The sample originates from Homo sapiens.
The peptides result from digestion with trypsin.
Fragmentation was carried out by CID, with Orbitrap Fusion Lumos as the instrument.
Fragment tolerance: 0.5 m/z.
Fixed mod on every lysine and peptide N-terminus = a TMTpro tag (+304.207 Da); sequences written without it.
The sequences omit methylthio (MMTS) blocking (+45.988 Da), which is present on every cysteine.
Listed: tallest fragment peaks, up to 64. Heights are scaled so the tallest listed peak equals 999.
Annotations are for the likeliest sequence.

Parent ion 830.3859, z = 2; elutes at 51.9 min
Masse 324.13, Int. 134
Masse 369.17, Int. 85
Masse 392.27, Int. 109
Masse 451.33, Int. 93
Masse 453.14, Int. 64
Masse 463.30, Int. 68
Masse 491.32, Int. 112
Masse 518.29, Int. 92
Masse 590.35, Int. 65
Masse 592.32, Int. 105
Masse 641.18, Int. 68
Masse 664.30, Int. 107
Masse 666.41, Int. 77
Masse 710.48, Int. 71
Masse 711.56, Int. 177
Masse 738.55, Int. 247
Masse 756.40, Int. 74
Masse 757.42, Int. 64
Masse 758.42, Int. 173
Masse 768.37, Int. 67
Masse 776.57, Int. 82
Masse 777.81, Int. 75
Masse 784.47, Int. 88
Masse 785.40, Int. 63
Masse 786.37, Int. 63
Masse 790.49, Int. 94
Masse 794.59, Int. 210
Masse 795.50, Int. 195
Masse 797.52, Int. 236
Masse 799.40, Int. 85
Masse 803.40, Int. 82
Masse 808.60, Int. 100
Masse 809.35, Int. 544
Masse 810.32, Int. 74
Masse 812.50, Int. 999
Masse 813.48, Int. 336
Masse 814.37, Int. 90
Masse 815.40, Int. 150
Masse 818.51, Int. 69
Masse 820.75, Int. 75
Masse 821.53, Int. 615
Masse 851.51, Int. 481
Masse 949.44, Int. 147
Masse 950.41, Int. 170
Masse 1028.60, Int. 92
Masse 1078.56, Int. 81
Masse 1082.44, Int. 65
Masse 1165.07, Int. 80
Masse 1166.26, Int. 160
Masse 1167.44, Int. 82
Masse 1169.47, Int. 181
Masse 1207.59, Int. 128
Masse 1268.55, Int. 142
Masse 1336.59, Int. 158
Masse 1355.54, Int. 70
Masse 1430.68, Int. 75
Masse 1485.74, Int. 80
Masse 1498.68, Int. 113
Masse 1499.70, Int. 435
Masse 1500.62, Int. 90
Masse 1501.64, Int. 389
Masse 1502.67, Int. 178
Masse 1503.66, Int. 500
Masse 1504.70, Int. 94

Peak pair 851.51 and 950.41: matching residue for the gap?
Here the gap is 98.90, a match for valine (V) with its residue mass of 99.07.

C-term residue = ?
Arginine (R).

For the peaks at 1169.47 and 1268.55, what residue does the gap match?
Spacing 99.08 -> valine (V), residue mass 99.07.

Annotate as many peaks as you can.
ion	m/z
y2	324.13
y3	453.14
y6	809.35
y9	1082.44
y10	1169.47
y11	1268.55
b1	392.27
b2	491.32
b6	851.51
b7	950.41
b8	1078.56
b9	1207.59
b10	1336.59
b11	1485.74
a2	463.30
parent-H2O++	821.53
y6 isotope	810.32

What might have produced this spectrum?
1. SVSGTDVQEECR (confident, 99%)

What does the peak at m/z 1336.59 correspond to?
Identity of m/z 1336.59: b10 - the first 10 residues (SVSGTDVQEE), charge 1+.

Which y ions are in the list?
y2, y3, y6, y9, y10 and y11.